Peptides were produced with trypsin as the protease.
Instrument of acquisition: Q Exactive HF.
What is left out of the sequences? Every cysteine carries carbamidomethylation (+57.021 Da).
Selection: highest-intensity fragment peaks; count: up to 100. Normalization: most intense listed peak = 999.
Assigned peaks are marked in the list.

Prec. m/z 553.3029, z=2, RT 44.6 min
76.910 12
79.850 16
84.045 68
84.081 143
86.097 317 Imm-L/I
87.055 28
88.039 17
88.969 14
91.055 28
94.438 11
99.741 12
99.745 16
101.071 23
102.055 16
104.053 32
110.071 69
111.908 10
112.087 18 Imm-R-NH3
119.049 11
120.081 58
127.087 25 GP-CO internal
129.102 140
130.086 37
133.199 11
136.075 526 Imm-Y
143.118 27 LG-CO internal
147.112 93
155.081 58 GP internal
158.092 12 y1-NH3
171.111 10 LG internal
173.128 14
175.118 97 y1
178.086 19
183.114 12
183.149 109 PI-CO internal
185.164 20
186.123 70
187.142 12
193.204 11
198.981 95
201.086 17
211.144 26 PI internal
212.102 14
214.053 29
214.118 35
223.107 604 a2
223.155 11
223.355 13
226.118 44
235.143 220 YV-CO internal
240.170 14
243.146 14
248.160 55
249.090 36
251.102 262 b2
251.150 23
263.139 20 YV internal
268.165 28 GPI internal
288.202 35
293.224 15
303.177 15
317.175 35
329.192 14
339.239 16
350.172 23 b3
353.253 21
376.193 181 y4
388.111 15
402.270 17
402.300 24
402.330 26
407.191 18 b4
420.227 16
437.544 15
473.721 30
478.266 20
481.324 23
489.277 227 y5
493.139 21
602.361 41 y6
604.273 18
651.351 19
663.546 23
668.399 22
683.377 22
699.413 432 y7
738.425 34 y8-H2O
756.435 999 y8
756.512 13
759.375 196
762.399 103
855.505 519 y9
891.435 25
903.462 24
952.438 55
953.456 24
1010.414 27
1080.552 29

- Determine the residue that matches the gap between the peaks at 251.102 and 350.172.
  The residue mass of valine (V) is 99.068, which matches the gap of 99.070.

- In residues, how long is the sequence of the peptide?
  It contains 11 residues.

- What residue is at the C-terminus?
  R, that is, arginine.

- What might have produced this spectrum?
  SYVGPILGSGR, probability 99%

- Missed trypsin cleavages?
  None were missed.

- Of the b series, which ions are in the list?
  b2, b3 and b4.